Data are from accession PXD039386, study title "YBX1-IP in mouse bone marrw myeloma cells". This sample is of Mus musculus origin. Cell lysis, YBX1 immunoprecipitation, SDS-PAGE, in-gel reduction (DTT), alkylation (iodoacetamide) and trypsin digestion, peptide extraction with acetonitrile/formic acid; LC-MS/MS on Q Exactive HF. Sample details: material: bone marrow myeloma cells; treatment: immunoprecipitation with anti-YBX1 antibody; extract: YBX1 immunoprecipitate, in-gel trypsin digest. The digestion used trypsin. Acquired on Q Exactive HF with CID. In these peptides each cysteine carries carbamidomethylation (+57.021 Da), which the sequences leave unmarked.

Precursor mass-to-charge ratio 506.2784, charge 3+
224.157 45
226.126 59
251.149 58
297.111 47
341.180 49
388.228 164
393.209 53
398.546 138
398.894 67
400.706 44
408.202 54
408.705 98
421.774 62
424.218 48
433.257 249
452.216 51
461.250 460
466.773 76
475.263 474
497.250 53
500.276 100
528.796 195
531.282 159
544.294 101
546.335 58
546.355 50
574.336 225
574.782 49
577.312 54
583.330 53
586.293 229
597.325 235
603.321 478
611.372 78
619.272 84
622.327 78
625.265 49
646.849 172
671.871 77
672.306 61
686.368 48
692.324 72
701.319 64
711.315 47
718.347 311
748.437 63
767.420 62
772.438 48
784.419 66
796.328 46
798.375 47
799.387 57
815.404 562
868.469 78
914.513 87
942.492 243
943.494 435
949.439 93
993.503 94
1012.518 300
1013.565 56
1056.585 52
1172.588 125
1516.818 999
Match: [-18.0106]-ELVHIKPDQSNVR
Certainty: 0.70
Competing matches: another sequence or form [0.30]
Peak annotations: 251.149 -> internal HI, 341.180 -> internal KPD, 388.228 -> y3, 408.202 -> y7++, 433.257 -> a4, 461.250 -> b4, 475.263 -> y4, 500.276 -> prec-H2O+++, 528.796 -> y9++, 574.336 -> b5, 586.293 -> y5-NH3, 597.325 -> y10++, 603.321 -> y5, 622.327 -> b11++, 646.849 -> y11++, 671.871 -> b12++, 701.319 -> y6-NH3, 718.347 -> y6, 798.375 -> y7-NH3, 815.404 -> y7, 914.513 -> b8, 943.494 -> y8, 1056.585 -> y9, 1516.818 -> prec